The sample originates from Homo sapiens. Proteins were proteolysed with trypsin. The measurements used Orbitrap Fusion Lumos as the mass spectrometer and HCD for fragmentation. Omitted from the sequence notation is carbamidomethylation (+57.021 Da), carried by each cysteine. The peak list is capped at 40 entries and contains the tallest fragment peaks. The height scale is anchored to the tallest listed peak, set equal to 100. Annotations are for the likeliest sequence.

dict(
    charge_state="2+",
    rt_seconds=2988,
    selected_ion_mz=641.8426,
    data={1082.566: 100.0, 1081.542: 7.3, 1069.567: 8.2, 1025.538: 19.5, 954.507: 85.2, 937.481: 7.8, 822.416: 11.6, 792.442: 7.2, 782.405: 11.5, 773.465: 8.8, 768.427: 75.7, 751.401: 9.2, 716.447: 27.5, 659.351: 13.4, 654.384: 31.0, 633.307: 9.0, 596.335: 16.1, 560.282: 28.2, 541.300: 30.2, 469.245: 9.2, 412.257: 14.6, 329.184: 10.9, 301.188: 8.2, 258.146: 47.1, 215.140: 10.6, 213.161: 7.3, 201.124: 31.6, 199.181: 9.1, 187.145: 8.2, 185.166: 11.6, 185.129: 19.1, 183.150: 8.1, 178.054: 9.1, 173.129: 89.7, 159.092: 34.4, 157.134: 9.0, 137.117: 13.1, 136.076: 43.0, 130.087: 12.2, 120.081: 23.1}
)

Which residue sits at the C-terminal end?
Arginine, symbol R.

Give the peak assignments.
185.129  y1 +R[+10.0083]
412.257  y3 +NL
541.300  y4 +E
654.384  y5 +L
768.427  y6 +N
954.507  y7 +W
1025.538  y8 +A
1082.566  y9 +G
201.124  b2 +SL
258.146  b3 +G
329.184  b4 +A
751.401  y6-NH3
937.481  y7-NH3
469.245  y7-NH3 2+
1081.542  b10-NH3
173.129  a2
301.188  a4
159.092  immonium W

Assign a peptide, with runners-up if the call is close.
SLGAWNLENLR[+10.0083] [near certain]